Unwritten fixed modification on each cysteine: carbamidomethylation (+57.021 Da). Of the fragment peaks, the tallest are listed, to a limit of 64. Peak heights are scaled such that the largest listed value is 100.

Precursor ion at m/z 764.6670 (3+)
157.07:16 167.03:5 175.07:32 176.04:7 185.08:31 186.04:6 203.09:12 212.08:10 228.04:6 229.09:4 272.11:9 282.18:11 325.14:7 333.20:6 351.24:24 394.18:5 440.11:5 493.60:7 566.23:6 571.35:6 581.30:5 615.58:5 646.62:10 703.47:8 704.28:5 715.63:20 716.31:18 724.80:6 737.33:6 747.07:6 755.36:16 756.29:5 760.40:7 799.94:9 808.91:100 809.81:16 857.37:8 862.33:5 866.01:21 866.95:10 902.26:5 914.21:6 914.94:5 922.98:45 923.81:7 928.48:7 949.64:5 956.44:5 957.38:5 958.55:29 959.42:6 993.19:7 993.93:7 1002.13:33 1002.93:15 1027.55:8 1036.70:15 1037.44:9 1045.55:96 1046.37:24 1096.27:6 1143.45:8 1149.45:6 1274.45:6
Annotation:
mz,ion
175.07,a2
185.08,y1
203.09,b2
272.11,b3-H2O
333.20,y2-H2O
351.24,y2
566.23,b11(2+)
581.30,y8(2+)
646.62,y9(2+)
737.33,y5-H2O
755.36,y5
799.94,y12-H2O(2+)
808.91,y12(2+)
866.01,y13(2+)
922.98,y14(2+)
958.55,y15(2+)
1002.13,y16(2+)
1036.70,y17-H2O(2+)
1045.55,y17(2+)
1096.27,y18(2+)
1143.45,y8-H2O
Putative peptide: TTSSANNPNLMYQDECDR(+10)R(+10)
Certainty: 0.99
Alternatives: none close
Share of listed intensity explained: 60%
Bond coverage: 12 of 18
From protein: Probable ATP-dependent RNA helicase DDX17 (DDX17, Q92841)
Position in protein: 569-587
Species: Homo sapiens
Neutral mass: 2290.979 Da
Residues the ladder does not order: P8-L10, Y12-D14, E15-D17

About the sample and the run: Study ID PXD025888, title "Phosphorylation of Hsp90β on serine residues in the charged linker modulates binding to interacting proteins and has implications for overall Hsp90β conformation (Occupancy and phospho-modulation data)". The origin of the sample is Homo sapiens. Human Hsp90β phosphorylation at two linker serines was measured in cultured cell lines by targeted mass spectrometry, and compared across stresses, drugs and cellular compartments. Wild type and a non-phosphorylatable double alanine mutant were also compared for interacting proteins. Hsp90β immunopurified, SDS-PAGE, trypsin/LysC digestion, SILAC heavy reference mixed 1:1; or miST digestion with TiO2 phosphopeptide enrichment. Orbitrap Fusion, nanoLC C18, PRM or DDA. Instrument for these spectra: Orbitrap Fusion. Expect fragment mass errors of up to 0.5 m/z.